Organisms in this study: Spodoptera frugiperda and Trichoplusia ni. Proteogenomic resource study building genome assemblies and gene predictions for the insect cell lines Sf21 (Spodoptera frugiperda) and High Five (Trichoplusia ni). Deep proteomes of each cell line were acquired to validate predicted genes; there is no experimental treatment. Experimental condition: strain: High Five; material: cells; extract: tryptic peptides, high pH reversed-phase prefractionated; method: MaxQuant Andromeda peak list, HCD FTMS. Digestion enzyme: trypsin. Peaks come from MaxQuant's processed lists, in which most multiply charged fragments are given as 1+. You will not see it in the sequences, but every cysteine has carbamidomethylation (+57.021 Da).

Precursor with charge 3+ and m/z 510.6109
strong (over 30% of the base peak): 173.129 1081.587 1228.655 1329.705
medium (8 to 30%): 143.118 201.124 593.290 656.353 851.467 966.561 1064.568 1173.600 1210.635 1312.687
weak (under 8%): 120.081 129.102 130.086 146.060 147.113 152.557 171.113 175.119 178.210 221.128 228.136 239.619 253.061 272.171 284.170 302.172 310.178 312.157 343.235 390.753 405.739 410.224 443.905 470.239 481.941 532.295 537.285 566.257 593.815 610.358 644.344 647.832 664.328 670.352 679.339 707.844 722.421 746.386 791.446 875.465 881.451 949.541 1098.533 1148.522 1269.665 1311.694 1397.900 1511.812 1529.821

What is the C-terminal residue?
That is arginine (R).

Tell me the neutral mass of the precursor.
Using (m/z − 1.00728) × 3, the mass is 1528.811 Da.

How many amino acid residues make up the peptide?
13 residues in total.

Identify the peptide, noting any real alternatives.
  SLTFN[+0.9840]GEVRPRPR (almost certain, 99%)

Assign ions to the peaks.
120.081	immonium F
173.129	a2
175.119	y1
201.124	b2
272.171	y2
302.172	b3
390.753	y6^2
410.224	y10^3
443.905	y11^3
532.295	y9-18^2
656.353	y11-18^2
949.541	y8-17
966.561	y8
1064.568	y9-17
1081.587	y9
1210.635	y10-18
1228.655	y10
1311.694	y11-18
1312.687	y11-17
1329.705	y11
1529.821	precursor